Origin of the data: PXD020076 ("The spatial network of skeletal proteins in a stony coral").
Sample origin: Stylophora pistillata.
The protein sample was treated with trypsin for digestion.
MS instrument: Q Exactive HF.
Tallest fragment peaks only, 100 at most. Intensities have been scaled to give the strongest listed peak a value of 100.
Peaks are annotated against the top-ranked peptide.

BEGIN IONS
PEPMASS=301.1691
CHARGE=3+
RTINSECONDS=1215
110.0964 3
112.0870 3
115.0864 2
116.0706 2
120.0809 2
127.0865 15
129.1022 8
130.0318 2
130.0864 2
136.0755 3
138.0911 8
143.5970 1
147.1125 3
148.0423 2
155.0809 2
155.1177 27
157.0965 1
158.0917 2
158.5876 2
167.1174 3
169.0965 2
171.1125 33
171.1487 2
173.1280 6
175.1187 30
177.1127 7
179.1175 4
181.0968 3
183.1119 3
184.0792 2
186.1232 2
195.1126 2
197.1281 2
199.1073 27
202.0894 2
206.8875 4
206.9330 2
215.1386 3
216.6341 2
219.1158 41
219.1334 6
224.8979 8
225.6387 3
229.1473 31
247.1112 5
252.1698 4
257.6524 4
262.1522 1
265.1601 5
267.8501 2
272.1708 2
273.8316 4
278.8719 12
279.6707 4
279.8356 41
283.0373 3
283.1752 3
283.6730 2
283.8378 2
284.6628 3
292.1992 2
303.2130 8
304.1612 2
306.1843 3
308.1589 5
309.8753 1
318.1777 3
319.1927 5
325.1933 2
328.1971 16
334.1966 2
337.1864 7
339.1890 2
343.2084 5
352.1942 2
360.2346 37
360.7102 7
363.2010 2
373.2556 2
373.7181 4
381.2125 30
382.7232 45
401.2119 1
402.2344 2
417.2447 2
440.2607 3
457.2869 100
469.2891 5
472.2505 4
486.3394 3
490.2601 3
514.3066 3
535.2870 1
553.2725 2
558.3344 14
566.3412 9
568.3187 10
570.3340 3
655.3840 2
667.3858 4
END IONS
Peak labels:
175.1187,y1
303.2130,y2
360.2346,y3
457.2869,y4
229.1473,y4^2
558.3344,y5
279.6707,y5^2
655.3840,y6
328.1971,y6^2
219.1334,y6^3
247.1112,b2
158.0917,y1-NH3
143.5970,y2-NH3^2
343.2084,y3-NH3
440.2607,y4-NH3
319.1927,y6-H2O^2
183.1119,b2-CH4SO
381.2125,b4-CH4SO
535.2870,b6-CH4SO
219.1158,a2
279.8356,parent-CH4SO^3
283.1752,PGK internal
112.0870,imm. R-NH3
Call: M[Oxidation]VPTPGKR - 99%
Mods: oxidation on M1
Mass error: +0.4 ppm
Matched intensity: 50%
Bonds covered: 6 of 7
Species: Stylophora pistillata
Neutral mass: 900.485 Da
Residues the ladder does not order: M1-V2